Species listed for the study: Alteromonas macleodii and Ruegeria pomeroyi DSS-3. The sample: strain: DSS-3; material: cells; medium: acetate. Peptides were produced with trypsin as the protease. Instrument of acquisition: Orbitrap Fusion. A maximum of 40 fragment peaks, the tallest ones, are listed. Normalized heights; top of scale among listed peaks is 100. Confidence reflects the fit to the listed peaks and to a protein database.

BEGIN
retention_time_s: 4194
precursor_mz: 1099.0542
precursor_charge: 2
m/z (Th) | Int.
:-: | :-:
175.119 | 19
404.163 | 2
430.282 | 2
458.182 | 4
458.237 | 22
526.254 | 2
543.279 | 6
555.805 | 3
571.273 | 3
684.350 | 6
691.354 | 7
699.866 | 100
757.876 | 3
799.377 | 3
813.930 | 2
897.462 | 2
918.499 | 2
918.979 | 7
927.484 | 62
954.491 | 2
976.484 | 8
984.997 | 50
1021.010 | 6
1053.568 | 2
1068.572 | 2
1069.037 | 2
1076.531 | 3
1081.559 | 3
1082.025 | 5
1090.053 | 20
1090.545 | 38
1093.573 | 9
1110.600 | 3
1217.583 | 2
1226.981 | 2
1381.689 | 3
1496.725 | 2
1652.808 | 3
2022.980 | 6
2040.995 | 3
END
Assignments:
y1 +R: 175.119
y4 +PGE: 458.237
y10: 1110.600
y10 2+: 555.805
y12 2+ +C[+57.0215]K: 699.866
y14 2+ +ID: 813.930
y17 2+ +GGL: 927.484
y18 2+ +D: 984.997
b5: 458.182
b6 +L: 571.273
b7 +I: 684.350
b8 +D: 799.377
b14: 1496.725
b17 2+ +SRP: 918.979
b19 +GE: 2022.980
y8-NH3: 897.462
y10-NH3: 1093.573
y12-NH3: 1381.689
y12-NH3 2+: 691.354
y17-H2O 2+: 918.499
y18-NH3 2+: 976.484
a6: 543.279
precursor-H2O 2+: 1090.053
precursor-NH3 2+: 1090.545
Matches:
- LDDGGLIDC[+57.0215]KPVNVSRPGER | 99%
Mods: carbamidomethylation on C9; Theoretical neutral mass: 2196.0957 Da; Bonds covered: 11 of 19; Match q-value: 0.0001; Organism: Ruegeria pomeroyi; Residues the ladder does not order: L1-D2, C9-K10, P11-V14, S15-R16, G18-E19